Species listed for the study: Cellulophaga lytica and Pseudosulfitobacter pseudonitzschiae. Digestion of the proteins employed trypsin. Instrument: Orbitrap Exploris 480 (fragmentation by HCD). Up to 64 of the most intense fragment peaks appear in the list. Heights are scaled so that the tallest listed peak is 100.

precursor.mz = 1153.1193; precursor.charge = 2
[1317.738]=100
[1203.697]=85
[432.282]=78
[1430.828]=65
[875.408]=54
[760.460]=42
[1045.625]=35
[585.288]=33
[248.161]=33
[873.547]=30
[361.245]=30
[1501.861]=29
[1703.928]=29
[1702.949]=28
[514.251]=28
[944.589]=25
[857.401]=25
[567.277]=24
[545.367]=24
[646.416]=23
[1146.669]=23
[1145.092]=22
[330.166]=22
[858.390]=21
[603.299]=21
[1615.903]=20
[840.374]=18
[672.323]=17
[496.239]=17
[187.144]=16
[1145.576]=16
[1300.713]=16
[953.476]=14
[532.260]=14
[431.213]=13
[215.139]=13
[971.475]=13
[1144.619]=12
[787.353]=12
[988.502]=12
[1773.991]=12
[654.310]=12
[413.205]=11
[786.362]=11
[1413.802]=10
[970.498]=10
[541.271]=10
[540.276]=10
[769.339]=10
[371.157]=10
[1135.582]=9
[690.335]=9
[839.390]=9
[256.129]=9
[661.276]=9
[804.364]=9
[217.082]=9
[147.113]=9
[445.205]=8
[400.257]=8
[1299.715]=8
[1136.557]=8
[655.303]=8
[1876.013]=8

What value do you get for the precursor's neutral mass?
Multiplying (m/z − 1.00728) by 2 gives a neutral mass of 2304.224 Da.

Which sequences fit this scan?
TLDTTASNALNGTTALNTIALTK
Certainty: very high, 99%
Competing matches: none

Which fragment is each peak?
mz,ion
147.113,y1
248.161,y2
361.245,y3
432.282,y4
545.367,y5
646.416,y6
760.460,y7
873.547,y8
944.589,y9
1045.625,y10
1146.669,y11
1203.697,y12
1317.738,y13
1430.828,y14
1501.861,y15
1615.903,y16
1702.949,y17
1773.991,y18
215.139,b2
330.166,b3
431.213,b4
532.260,b5
603.299,b6
690.335,b7
804.364,b8
875.408,b9
988.502,b10
1299.715,y13-H2O
1300.713,y13-NH3
1413.802,y14-NH3
413.205,b4-H2O
514.251,b5-H2O
585.288,b6-H2O
672.323,b7-H2O
786.362,b8-H2O
787.353,b8-NH3
857.401,b9-H2O
858.390,b9-NH3
970.498,b10-H2O
971.475,b10-NH3
187.144,a2
1144.619,parent-NH3++
217.082,DT internal